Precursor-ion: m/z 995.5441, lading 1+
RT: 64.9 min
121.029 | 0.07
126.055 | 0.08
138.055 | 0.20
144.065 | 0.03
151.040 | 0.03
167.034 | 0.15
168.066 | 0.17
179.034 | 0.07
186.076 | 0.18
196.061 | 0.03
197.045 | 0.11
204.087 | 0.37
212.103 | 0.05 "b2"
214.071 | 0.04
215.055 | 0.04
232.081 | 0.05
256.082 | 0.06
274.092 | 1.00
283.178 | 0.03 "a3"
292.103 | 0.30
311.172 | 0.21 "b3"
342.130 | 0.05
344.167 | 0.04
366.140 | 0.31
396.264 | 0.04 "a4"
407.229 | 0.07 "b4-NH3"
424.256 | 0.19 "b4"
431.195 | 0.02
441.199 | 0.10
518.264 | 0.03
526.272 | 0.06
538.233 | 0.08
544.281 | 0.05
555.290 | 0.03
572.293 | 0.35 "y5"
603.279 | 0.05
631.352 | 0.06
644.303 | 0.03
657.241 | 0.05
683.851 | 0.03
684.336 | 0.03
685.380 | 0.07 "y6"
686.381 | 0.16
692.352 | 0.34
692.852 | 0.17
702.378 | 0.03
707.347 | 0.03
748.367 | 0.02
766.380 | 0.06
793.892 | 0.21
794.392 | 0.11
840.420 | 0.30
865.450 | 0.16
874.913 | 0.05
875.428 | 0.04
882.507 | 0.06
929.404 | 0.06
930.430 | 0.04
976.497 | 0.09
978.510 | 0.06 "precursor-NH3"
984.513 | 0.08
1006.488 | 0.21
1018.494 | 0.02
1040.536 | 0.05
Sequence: NPVLPDEVL
Estimated confidence: fairly confident, 90%
Modifications: none; Chemical formula: C45H74N10O15; Precursor neutral mass: 994.537 Da; Order not shown by the fragments: N1-P2, P5-L9

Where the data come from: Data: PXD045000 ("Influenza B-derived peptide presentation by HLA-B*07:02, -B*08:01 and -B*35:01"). The sample under study is from Homo sapiens. Recorded for this sample: strain: C1R.B*35:01; material: B-lymphoblastoid cells; genotype: transfected with HLA-B*35:01; treatment: uninfected; extract: HLA class I peptides immunopurified with W6/32 antibody; fraction: pool 4. These peptides were analyzed without prior protease digestion. The data come from Q Exactive.